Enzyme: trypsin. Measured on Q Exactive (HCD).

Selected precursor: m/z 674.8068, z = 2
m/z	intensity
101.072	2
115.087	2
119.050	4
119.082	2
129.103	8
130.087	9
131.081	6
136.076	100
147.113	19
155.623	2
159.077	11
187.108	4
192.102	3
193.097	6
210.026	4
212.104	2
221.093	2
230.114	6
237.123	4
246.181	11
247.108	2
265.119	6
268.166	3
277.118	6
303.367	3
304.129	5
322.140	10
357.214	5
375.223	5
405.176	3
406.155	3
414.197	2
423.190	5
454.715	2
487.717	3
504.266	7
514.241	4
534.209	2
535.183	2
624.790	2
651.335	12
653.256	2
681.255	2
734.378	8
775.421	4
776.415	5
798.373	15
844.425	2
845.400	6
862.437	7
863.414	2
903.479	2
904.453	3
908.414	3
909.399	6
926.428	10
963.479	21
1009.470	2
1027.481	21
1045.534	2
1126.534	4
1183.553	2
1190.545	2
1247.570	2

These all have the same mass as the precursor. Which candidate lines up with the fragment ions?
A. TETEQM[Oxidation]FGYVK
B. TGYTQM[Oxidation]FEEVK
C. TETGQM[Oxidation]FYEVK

B, peptide TGYTQM[Oxidation]FEEVK. The matched b and y ions number 3 for A, 14 for B and 4 for C.

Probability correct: 99%
Annotated peaks: 136.076 (imm. Y) | 963.479 (y8-CH4SO) | 1027.481 (y8) | 147.113 (y1) | 798.373 (y6) | 651.335 (y5) | 246.181 (y2) | 159.077 (b2) | 926.428 (y7) | 322.140 (b3) | 130.087 (y1-NH3) | 129.103 (y1-H2O) | 504.266 (y4) | 909.399 (y7-NH3) | 265.119 (int(YT)) | 131.081 (a2) | 277.118 (int(FE)) | 230.114 (int(TQ)) | 193.097 (int(GY-CO)) | 357.214 (y3-H2O) | 375.223 (y3) | 304.129 (b3-H2O) | 423.190 (b4) | 514.241 (y8++) | 237.123 (int(YT-CO)) | 908.414 (y7-H2O) | 405.176 (b4-H2O) | 247.108 (int(YT-H2O)) | 681.255 (b6-NH3) | 1009.470 (y8-H2O) | 1247.570 (y10) | 221.093 (int(GY)) | 454.715 (y7-H2O++) | 212.104 (int(TQ-H2O)) | 1190.545 (y9) | 101.072 (imm. Q)